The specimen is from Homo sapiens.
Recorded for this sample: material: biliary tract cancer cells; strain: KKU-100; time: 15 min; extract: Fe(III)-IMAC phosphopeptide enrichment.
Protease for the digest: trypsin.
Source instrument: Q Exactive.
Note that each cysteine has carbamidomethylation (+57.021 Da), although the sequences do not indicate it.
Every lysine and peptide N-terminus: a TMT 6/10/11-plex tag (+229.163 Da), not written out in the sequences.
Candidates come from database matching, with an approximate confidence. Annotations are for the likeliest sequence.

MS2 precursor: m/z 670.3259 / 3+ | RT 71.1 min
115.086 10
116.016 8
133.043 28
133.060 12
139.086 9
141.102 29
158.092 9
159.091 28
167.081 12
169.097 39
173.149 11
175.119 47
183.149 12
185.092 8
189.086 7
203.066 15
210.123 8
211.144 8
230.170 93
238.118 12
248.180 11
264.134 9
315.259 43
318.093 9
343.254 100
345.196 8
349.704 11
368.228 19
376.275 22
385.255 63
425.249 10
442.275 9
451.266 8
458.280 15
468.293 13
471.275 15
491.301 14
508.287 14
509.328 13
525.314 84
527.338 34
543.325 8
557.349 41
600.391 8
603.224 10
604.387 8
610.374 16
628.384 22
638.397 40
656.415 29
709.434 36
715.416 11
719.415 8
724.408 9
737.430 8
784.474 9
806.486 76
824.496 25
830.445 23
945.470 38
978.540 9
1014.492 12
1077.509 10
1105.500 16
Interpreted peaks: [(343.254, "b1"), (230.170, "cleaved tag"), (525.314, "y5-H3PO4"), (806.486, "y8-H3PO4"), (385.255, "y3"), (175.119, "y1"), (315.259, "a1"), (638.397, "y6-H3PO4"), (169.097, "PA internal"), (945.470, "b7"), (709.434, "y7-H3PO4"), (527.338, "b3"), (141.102, "PA-CO internal"), (133.043, "C(cam) immonium"), (830.445, "b6"), (628.384, "b4"), (368.228, "y3-NH3"), (610.374, "b4-H2O"), (1105.500, "b8"), (203.066, "SD internal"), (468.293, "y4-H3PO4"), (509.328, "b3-H2O"), (183.149, "PL-CO internal"), (167.081, "PS-H2O internal"), (715.416, "b5"), (603.224, "PSTSDD internal"), (1077.509, "a8"), (158.092, "y1-NH3"), (318.093, "SDD internal"), (600.391, "a4"), (211.144, "PL internal"), (185.092, "PS internal"), (189.086, "ST internal")]
Sequence: LPSTSDDCPAIGT(+79.97)PLR (prob. 0.99)
Modifications: phosphorylation on T13
Calculated monoisotopic mass: 2007.9539 Da
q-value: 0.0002
Source protein: Mediator of RNA polymerase II transcription subunit 1 (MED1, Q15648)
Species: Homo sapiens
Observed mass: 2007.956 Da